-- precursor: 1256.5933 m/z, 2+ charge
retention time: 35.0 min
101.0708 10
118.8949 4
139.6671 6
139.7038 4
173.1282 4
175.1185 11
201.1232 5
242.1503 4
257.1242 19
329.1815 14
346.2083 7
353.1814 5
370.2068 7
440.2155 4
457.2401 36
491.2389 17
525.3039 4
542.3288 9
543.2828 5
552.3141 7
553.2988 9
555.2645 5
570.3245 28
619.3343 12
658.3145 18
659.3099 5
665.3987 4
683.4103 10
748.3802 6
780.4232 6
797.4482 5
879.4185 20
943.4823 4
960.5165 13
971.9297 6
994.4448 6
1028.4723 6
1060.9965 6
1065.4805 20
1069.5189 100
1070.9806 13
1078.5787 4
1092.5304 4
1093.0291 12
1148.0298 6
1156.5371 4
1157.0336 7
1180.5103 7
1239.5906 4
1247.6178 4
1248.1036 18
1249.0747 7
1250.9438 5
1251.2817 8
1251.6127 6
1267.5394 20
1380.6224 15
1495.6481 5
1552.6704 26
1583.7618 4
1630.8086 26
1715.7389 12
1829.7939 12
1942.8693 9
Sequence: SLQQILNYGDISDADMEKGQMR - secure, 99%
PTMs: none; Chemical formula: C104H170N30O38S2; Precursor error: -0.5 ppm; Share of listed intensity explained: 60%; Cleavages seen: 18 of 21; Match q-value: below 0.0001; From protein: Aspartyl/glutamyl-tRNA(Asn/Gln) amidotransferase subunit B (gatB, B2UMA7); Residues: 183-204; Taxon: Akkermansia muciniphila
Identified fragments:
mz,ion
457.2401,b4
570.3245,b5
1552.6704,y14
1267.5394,y11
1065.4805,y9
879.4185,y7
257.1242,int. QQ
491.2389,y4
1380.6224,y12
329.1815,b3
960.5165,b8
1829.7939,y16
619.3343,y5
1715.7389,y15
175.1185,y1
683.4103,b6
101.0708,Q immonium
1942.8693,y17
553.2988,b5-NH3
542.3288,a5
1157.0336,y20++ M+1
370.2068,int. LQQ
1180.5103,y10
552.3141,b5-H2O
780.4232,b7-NH3
994.4448,y8
748.3802,y6
1028.4723,y18++
971.9297,y17++
1148.0298,y20-NH3++
1495.6481,y13
201.1232,b2
797.4482,b7
943.4823,b8-NH3
173.1282,a2
665.3987,b6-H2O
440.2155,b4-NH3
1156.5371,y20++
242.1503,int. LQ

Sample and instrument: Organism of origin: Akkermansia muciniphila ATCC BAA-835. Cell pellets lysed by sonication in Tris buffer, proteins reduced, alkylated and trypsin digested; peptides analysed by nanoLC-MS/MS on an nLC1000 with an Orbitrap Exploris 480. Recorded for this sample: strain: MucT (ATCC BAA-835); material: cells; medium: basal medium; treatment: vehicle control; time: 21 h. The protease used was trypsin. The fragmentation method was HCD, and the measurements were made on Orbitrap Exploris 480.